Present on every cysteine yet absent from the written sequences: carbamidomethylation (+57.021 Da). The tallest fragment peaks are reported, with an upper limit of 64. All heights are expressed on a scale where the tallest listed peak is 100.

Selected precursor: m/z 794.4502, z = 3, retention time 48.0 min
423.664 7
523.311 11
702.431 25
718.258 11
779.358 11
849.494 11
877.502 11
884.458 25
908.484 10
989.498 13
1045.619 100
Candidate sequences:
#1 LVM(ox)VGAPAEPLELPVFPLIFGR, probability 60%
#2 something else, probability 40%
Peak assignments:
  1045.619 y(9)
  884.458 b(9)
  702.431 y(6)
  523.311 y(9)^2
  849.494 y(7)

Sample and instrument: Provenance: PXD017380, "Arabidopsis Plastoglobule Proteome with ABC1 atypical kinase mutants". Source organism: Arabidopsis thaliana. The sample: strain: Col-0; time: 2.5 weeks growth; medium: soil, 16 hour photoperiod. Peptides were produced with trypsin as the protease. Mass spectrometer used: Q Exactive.